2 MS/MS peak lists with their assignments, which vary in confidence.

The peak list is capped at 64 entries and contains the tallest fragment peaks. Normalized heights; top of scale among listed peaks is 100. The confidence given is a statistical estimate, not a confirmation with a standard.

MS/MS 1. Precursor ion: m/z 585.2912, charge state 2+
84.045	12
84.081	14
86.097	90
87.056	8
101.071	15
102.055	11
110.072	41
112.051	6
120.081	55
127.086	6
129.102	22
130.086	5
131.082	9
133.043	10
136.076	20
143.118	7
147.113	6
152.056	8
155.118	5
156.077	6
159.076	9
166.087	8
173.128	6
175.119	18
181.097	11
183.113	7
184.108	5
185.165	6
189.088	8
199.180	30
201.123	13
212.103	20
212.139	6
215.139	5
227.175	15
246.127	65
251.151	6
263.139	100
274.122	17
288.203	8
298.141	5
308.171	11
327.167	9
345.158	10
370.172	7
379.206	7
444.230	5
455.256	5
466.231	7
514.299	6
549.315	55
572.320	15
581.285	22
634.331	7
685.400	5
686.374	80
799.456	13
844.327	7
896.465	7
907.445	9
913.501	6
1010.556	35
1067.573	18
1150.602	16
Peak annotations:
263.139 y2
86.097 Imm-L/I
246.127 a2
120.081 Imm-F
110.072 Imm-H
581.285 b5
274.122 b2
101.071 Imm-Q
84.045 Imm-Q-NH3
308.171 int(AVH)
345.158 b3
133.043 a1
907.445 b8
327.167 int(PTQ)
166.087 y1
896.465 y8
444.230 b4
Best candidate: C[Carbamidomethyl]IAVHPTQPF
Conf.: 98%
Molecular formula: C53H80N14O14S | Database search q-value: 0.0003 | Organism: Mus musculus | Observed mass: 1168.568 Da | Peptide ends: one end was not made by the enzyme

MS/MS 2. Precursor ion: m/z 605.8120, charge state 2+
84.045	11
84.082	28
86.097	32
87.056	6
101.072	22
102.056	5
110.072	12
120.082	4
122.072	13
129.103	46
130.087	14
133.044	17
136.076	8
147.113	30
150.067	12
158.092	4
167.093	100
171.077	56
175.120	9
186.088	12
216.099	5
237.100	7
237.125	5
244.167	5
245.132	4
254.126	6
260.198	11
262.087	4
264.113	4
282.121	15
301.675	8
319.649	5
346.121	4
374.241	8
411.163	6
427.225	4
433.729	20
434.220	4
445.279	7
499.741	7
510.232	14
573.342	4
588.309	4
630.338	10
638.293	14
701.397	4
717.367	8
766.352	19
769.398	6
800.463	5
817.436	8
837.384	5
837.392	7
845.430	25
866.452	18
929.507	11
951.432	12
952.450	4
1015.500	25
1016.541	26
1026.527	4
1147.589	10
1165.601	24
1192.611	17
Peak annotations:
167.093 a1
129.103 y1-H2O
86.097 Imm-L/I
147.113 y1
84.082 Imm-K-NH3
1016.541 y9
101.072 Imm-Q
766.352 b6
282.121 b2
130.087 y1-NH3
510.232 b4
638.293 b5
186.088 int(AN)
951.432 b8
110.072 Imm-H
260.198 y2
84.045 Imm-E-H2O
929.507 y8
374.241 y3
445.279 y4
254.126 a2
87.056 Imm-N
411.163 b3
102.056 Imm-E
319.649 b5++
800.463 y7
837.384 b7
701.397 y6
158.092 int(AN-CO)
264.113 b2-H2O
573.342 y5
Best candidate: [Carbamidomethyl]-HSEVQQANLK
Conf.: 50%
Alternatives: H[Carbamidomethyl]SEVQQANLK (40%)
Organism: Mus musculus | Observed mass: 1209.609 Da

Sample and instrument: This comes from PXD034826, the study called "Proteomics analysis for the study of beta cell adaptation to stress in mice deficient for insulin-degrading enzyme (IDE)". Origin (species): Mus musculus. Cleavage enzyme: trypsin. The instrument used was timsTOF. Where isotope peaks gave a fragment's charge, it was converted to its singly charged m/z.